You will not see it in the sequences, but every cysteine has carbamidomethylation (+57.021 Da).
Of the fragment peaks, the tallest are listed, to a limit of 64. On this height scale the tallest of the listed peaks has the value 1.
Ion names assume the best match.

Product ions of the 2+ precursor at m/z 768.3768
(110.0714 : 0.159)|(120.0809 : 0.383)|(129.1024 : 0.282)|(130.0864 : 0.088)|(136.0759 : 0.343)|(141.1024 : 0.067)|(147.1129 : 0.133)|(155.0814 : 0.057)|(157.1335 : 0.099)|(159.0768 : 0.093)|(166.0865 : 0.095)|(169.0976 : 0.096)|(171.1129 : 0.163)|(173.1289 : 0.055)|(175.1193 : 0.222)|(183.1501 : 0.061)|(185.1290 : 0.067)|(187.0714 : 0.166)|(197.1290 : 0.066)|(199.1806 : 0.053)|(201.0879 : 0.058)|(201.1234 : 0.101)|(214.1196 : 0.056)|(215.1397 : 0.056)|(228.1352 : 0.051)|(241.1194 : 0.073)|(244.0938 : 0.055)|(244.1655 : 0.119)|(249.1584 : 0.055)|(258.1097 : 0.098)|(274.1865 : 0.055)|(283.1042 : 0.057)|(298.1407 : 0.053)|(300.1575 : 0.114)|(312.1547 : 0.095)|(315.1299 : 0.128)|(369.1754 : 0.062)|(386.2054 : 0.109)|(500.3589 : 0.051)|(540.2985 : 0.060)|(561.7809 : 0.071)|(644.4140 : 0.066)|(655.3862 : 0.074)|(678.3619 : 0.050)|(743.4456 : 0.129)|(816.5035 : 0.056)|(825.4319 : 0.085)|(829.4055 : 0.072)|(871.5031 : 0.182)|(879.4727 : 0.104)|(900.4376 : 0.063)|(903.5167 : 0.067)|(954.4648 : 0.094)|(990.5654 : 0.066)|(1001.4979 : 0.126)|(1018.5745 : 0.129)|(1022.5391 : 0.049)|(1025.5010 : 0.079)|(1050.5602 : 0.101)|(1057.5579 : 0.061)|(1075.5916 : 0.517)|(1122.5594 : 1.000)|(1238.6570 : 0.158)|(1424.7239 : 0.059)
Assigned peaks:
1122.5594,y9
120.0809,imm F
175.1193,y1
187.0714,b2
315.1299,b4
258.1097,b3
954.4648,y7
159.0768,a2
825.4319,y6
1025.5010,y8
561.7809,y9++
298.1407,internal-PAE
228.1352,internal-AGV
678.3619,y5
Candidate: GEAGVPAEFSIW(+15.99)TR 70% or another sequence or form 30%
Precursor neutral mass: 1534.739 Da

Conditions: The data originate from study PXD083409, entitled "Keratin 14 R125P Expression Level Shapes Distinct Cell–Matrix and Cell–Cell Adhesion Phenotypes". organism=Homo sapiens. Sample details: material: integrin adhesion complexes from keratinocytes; time: 72 h culture; extract: DTBP-crosslinked integrin adhesion complex isolation, in-gel trypsin digestion. The protease here was trypsin. What were the spectra measured on? Q Exactive HF.